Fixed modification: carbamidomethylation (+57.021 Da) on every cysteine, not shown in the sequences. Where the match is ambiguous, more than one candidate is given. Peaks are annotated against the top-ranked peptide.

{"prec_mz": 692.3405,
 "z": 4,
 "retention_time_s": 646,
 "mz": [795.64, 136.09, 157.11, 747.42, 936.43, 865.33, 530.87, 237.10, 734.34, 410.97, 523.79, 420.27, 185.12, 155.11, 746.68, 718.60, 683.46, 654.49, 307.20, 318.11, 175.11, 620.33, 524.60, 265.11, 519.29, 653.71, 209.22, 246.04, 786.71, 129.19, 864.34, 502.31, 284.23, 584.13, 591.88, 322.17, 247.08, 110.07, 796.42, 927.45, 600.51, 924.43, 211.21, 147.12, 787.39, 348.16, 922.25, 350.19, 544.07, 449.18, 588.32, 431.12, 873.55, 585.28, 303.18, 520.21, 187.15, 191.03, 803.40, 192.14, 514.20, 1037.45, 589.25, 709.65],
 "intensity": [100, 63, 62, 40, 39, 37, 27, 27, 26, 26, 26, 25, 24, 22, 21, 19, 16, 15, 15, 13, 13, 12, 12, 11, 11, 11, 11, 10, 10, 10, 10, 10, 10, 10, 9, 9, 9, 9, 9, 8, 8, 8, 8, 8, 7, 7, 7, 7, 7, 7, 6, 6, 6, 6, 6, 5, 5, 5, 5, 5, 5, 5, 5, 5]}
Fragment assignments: imm(Y) (136.09), y1-H2O+ (157.11), y1+ (175.11), b3-NH3+ (322.17), y7++ (410.97), y9++ (523.79), y14+++ or b10-H2O++ (530.87), y10++ (588.32), y12++ (718.60), y13++ (746.68), y14++ (795.64), y7-NH3+ (803.40), y16++ (873.55), y17++ (922.25), b8+ (924.43)
What it could be:
- KIPLEDEVPGVPGEMEPEPGYRGDR | 0.90
PTMs: none
Monoisotopic mass: 2765.3330 Da
Error: -0.1 ppm
Cleavages seen: 9 of 24
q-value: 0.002
Measured neutral mass: 2765.333 Da

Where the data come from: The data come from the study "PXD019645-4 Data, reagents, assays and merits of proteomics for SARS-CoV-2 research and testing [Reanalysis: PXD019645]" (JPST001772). Cell lysates digested, fractionated, analysed by LC-MS/MS on an Orbitrap Fusion Lumos. The proteins underwent trypsin digestion. The experiment used Orbitrap Fusion Lumos as its mass spectrometer. Expect fragment mass errors of up to 0.5 m/z.